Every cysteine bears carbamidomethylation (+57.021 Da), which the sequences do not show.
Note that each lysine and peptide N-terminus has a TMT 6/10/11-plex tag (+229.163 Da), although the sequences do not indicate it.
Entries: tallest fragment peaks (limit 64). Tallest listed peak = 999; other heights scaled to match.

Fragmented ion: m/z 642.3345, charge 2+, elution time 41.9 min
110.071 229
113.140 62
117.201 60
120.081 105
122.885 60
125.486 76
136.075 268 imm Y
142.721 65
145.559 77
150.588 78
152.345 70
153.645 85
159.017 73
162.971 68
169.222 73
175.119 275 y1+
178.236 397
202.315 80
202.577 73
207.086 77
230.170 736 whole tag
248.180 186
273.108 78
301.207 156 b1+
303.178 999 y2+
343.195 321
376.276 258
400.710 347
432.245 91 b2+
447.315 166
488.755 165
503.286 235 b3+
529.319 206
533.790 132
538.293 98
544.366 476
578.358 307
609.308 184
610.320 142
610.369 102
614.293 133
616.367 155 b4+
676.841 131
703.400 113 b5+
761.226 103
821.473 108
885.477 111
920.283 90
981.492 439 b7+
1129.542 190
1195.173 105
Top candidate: AMALSYDQR, 0.99
Error: +0.1 ppm
Explained intensity: 37%
Backbone bonds with an ion: 7 of 8
Taxon: Felis catus
Order taken from the database: Y6-D7

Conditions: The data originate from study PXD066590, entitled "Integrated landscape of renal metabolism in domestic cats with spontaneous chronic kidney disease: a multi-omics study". This one is from Felis catus. The protease used was trypsin. Data acquired on Orbitrap Fusion Lumos.